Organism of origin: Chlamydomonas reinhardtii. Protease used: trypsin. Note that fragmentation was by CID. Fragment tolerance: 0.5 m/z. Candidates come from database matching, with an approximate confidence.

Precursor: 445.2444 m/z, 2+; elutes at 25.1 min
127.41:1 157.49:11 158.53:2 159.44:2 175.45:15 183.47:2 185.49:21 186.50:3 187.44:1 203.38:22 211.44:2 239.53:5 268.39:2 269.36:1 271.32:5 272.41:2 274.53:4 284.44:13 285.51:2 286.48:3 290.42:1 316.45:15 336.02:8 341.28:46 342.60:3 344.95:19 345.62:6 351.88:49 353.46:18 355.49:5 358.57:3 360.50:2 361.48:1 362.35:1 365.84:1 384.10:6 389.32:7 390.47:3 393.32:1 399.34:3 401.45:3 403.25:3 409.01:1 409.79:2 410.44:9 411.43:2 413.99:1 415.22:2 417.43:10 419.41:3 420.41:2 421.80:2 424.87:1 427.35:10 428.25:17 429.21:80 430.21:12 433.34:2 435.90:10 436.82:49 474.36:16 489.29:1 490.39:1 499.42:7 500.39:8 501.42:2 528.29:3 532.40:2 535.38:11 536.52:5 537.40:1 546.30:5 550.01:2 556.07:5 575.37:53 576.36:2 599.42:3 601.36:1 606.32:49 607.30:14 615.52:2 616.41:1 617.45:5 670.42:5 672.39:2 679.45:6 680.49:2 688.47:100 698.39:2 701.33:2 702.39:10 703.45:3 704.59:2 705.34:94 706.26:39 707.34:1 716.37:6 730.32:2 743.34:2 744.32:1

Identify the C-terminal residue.
Lysine, symbol K.

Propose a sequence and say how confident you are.
* ALVADMAAK, 99%

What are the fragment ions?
{"535.38": "y(5)", "606.32": "y(6)", "705.34": "y(7)", "353.46": "y(7)++", "284.44": "b(3)", "355.49": "b(4)", "743.34": "b(8)", "271.32": "y(3)-H2O", "536.52": "y(5) isotope", "607.30": "y(6) isotope", "706.26": "y(7) isotope"}